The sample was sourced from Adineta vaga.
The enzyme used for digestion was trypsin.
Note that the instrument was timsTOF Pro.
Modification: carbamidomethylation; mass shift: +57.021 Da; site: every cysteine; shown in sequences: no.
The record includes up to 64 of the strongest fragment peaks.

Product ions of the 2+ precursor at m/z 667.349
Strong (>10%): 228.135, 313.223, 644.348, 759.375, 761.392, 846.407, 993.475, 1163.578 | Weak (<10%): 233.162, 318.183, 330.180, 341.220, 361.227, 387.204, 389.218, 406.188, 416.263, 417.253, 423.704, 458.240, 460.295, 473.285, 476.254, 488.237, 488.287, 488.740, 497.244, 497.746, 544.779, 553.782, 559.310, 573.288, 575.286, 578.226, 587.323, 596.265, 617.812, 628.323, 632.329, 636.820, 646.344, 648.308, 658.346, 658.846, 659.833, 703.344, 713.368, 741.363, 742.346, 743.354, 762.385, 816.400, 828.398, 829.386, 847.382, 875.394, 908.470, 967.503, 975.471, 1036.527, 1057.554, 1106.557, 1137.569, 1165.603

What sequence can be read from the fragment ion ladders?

The 2+ precursor at m/z 667.349 corresponds to a neutral mass of 1332.683 Da.

The y ions, taken from the C-terminus, build up from water plus a proton (19.018):
y(n) 416.263: +397.245 = an unread stretch
y(n) 473.285: +57.022 = G
y(n) 587.323: +114.038 = N
y(n) 644.348: +57.025 = G
y(n) 759.375: +115.027 = a mass that would fit D
y(n) 846.407: +87.032 = S
y(n) 993.475: +147.068 = F
y(n) 1106.557: +113.082 = L/I
y(n) 1163.578: +57.021 = G
From the last y ion to the whole peptide (MH+): 170.11 = a gap (could be A + V, or G + L/I, in either order)

The b-ion series, read from the N-terminus, with a start of 1.007 (one proton):
b(n) 228.135: +227.128 = a gap (could be A + R, or L/I + N, or Q + V, in either order)
b(n) 341.220: +113.085 = L/I
b(n) 488.287: +147.067 = F

Together the steps give (170.11 Da)GLFS(115.027 Da)GNG(397.245 Da), with each open stretch written as its mass. Mass does not tell L from I, so L stands for either.

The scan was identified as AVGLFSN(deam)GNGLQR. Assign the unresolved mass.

- AV: calculated 170.106, observed 170.11
- N(deam): calculated 115.027, observed 115.027
- LQR: calculated 397.244, observed 397.245
The peptide's calculated mass is 1332.679 Da.

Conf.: very high, 99%
Ions assigned: b3 228.135, a4 313.223, internal-GLF 318.183, b4 341.220, y3 416.263, internal-VGLF 417.253, y8 2+ 423.704, a5 460.295, y4 473.285, y9-H2O 2+ 488.237, b5 488.287, y9-H2O 2+ M+1 488.740, y9 2+ 497.244, y9 2+ M+1 497.746, y10-H2O 2+ 544.779, y10 2+ 553.782, y11-H2O 2+ 573.288, y5 587.323, y6 644.348, parent-H2O 2+ 658.346, y7-NH3 742.346, y7 759.375, y8-H2O 828.398, y8-NH3 829.386, y8 846.407, y9-H2O 975.471, y9 993.475, y10 1106.557, y11 1163.578